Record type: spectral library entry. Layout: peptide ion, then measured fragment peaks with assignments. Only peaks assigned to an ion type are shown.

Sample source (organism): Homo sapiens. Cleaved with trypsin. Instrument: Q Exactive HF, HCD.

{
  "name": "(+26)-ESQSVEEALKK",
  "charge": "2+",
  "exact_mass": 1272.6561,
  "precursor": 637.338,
  "mz_values": [128.070, 129.102, 130.086, 147.112, 156.065, 215.102, 225.086, 243.097, 257.197, 275.207, 312.119, 330.129, 353.145, 371.156, 388.291, 429.197, 440.177, 445.191, 458.188, 459.327, 539.245, 588.370, 717.412, 816.481, 903.512, 1031.570],
  "intensity_values": [14, 100, 34, 45, 6, 61, 20, 31, 5, 35, 9, 20, 20, 9, 8, 7, 17, 6, 8, 7, 7, 10, 22, 8, 32, 8],
  "ion": ["a1", "y1-18", "y1-17", "y1", "b1", "a2", "b2-18", "b2", "y2-18", "y2", "EEA-18 internal", "EEA internal", "b3-18", "b3", "y3", "VEEA internal", "b4-18", "SVEE internal", "b4", "y4", "b5-18", "y5", "y6", "y7", "y8", "y9"]
}
How sure: high, 85%